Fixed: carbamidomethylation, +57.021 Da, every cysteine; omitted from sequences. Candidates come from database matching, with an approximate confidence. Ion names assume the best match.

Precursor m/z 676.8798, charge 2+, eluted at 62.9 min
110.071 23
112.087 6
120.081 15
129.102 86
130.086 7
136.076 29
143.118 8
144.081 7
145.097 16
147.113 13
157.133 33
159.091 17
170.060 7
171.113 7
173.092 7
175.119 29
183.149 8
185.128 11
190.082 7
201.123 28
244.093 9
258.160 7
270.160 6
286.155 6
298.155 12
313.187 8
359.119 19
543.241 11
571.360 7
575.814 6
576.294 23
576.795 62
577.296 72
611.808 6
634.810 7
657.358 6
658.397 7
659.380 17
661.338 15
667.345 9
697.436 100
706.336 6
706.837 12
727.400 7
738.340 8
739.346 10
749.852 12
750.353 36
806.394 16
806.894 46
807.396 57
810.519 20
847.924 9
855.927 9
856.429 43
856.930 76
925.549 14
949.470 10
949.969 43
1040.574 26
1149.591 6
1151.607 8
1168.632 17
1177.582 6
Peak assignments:
* 112.087 = imm(R-17)
* 129.102 = y1-18
* 130.086 = y1-17
* 147.113 = y1
* 157.133 = a2
* 185.128 = b2
* 313.187 = b3
* 359.119 = internal QDD
* 543.241 = b5
* 575.814 = y10-18^2+
* 697.436 = y6
* 810.519 = y7
* 925.549 = y8
* 1040.574 = y9
* 1151.607 = y10-17
* 1168.632 = y10
Best candidate: AIQDDIPLSRPK (firm)
Formula: C59H101N17O19 | Calculated mass: 1351.7460 Da | Precursor mass error: -0.7 ppm | Explained intensity: 30% | Bond coverage: 6 of 11 | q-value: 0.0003 | Source protein: Transmembrane protein 237 (TMEM237, E1BN97) | Neutral mass: 1351.745 Da | Cleavage: one end was not made by the enzyme | Residues whose order the peaks leave open: A1-I2, P7-P11

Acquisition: The sample under study is from Bos taurus. Conditions of this sample: material: rod outer segment membranes. The digesting enzyme was trypsin. MS2 spectra: HCD, acquired on Orbitrap Exploris 480.